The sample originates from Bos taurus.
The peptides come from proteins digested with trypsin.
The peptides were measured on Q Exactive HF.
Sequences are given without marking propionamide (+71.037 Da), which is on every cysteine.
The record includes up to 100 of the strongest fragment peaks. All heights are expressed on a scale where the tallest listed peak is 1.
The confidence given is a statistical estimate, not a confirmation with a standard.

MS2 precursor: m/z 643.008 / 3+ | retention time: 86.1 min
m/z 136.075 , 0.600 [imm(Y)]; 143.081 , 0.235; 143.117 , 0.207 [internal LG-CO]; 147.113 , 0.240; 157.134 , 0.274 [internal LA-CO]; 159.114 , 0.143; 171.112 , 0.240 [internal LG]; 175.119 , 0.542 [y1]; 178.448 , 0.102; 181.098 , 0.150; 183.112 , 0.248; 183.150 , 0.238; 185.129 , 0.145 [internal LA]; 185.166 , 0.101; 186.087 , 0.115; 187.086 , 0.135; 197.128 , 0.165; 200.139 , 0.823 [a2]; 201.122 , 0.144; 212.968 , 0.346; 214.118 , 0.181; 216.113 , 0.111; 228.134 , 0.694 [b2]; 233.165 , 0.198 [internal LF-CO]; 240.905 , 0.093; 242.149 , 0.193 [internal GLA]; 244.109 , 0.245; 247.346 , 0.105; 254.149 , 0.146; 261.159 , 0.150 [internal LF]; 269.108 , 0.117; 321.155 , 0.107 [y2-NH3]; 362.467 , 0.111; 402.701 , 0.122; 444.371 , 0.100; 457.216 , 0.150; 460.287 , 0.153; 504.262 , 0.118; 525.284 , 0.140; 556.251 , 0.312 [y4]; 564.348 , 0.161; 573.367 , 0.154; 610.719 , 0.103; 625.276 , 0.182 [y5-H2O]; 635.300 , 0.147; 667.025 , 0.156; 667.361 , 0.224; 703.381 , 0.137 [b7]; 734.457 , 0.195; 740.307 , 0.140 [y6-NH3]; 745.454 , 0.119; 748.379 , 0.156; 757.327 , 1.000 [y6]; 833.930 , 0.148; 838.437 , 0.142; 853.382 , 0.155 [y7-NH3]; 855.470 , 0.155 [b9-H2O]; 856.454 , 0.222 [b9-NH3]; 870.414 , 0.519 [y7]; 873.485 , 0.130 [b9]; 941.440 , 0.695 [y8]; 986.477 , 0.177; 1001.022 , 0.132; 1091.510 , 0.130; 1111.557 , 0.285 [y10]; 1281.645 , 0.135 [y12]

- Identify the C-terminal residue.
  Arginine, R.

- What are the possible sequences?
  1. NLGTLFGLGLALNSSMYR (99%)

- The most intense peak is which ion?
  m/z 757.327 corresponds to y6, i.e. the last 6 residues (NSSMYR), charge 1+.

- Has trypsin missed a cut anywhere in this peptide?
  None were missed.

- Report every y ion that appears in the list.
  y1, y4, y6, y7, y8, y10 and y12.

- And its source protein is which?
  Glucose-6-phosphatase catalytic subunit 1 (G6PC1, Q29RU6), residues 264 to 281.